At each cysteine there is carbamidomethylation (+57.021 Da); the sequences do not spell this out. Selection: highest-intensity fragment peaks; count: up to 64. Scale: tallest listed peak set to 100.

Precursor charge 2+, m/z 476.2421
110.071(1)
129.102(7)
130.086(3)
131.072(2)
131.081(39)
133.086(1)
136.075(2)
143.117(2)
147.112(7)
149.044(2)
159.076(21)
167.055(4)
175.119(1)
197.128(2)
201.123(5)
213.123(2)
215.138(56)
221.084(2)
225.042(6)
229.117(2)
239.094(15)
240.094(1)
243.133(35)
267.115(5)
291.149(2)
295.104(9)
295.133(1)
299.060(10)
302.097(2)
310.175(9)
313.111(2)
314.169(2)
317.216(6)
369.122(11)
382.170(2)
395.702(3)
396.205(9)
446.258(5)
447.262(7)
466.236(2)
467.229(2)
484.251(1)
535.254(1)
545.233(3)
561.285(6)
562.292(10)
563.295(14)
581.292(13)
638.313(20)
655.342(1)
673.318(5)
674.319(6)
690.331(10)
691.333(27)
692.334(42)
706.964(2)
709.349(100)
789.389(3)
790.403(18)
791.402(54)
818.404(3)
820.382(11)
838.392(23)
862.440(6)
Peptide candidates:
#1 LEAGPSSYK (confident, 99%)
Modifications: none
Elemental formula: C42H66N10O15
Monoisotopic mass: 950.4709 Da
Precursor error: -1.3 ppm
Bonds covered: 6 of 8
Protein match: Splicing regulator RBM11 (RBM11, P57052)
Protein's organism: Homo sapiens
Observed mass: 950.470 Da
Assigned peaks: 147.112 y1 | 310.175 y2 | 581.292 y5 | 291.149 y5++ | 638.313 y6 | 709.349 y7 | 838.392 y8 | 243.133 b2 | 314.169 b3 | 129.102 y1-H2O | 130.086 y1-NH3 | 691.333 y7-H2O | 820.382 y8-H2O | 215.138 a2 | 136.075 Y immonium

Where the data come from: The sample derives from Homo sapiens. Fragmentation method: HCD.